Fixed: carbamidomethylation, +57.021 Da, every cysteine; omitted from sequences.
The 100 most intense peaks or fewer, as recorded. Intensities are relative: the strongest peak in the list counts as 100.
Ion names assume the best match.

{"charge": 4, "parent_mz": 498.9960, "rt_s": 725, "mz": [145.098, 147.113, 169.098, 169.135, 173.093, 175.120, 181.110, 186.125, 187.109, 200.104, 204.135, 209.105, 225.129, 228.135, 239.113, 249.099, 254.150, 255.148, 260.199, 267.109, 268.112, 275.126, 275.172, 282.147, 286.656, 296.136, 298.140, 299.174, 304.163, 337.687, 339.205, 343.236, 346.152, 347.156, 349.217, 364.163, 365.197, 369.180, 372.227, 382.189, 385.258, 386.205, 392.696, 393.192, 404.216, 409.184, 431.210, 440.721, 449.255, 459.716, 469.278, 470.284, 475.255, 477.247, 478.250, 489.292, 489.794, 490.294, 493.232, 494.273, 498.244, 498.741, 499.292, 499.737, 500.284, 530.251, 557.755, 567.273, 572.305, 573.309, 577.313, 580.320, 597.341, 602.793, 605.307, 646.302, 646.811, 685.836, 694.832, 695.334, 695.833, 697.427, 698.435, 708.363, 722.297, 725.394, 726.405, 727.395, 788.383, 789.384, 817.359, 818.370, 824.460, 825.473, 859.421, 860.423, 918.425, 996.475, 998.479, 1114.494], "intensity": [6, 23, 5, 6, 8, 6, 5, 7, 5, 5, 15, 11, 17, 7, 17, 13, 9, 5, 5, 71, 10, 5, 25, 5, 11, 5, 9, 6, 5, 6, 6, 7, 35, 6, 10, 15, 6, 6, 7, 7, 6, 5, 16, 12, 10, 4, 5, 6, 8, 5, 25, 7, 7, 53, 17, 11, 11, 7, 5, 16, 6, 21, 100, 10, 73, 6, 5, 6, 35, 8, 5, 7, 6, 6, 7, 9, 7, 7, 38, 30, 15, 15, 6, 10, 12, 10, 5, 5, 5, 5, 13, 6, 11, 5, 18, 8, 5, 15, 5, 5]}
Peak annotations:
147.113: y1
204.135: y2
275.172: y3
404.216: y4
475.255: y5
572.305: y6
286.656: y6^2+
859.421: y9
996.475: y10
567.273: y11^2+
602.793: y12^2+
646.302: y13^2+
431.210: y13^3+
694.832: y14^2+
267.109: b2
364.163: b3
477.247: b4
605.307: b5
789.384: b7
186.125: y2-H2O
187.109: y2-NH3
386.205: y4-H2O
685.836: y14-H2O^2+
249.099: b2-H2O
346.152: b3-H2O
239.113: a2
449.255: a4
577.313: a5
169.098: int PA
181.110: int AH-CO
209.105: int AH
275.126: int HH
296.136: int SAH
298.140: int AEP
339.205: int PLQ
369.180: int AEPA
393.192: int PSAH
530.251: int PSAHH
268.112: b2 13C
347.156: b3-H2O 13C
478.250: b4 13C
573.309: y6 13C
695.334: y14^2+ 13C
695.833: y14^2+ 13C2
860.423: y9 13C
Candidates, best first:
1. HEPLQPSAHHSAEPAEAGK (99%)
Modified residues: none
Chemical formula: C85H129N27O29
Monoisotopic mass: 1991.9450 Da
Precursor error: +5.0 ppm
Backbone bonds with an ion: 15 of 18
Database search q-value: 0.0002
From protein: Methyl-CpG-binding protein 2 (Mecp2, Q9Z2D6)
Position in protein: 43-61
Precursor neutral mass: 1991.955 Da

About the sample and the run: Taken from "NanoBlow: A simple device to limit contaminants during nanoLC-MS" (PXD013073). The specimen is from Mus musculus. Digestion enzyme: trypsin. Fragmentation: HCD; instrument: Q Exactive.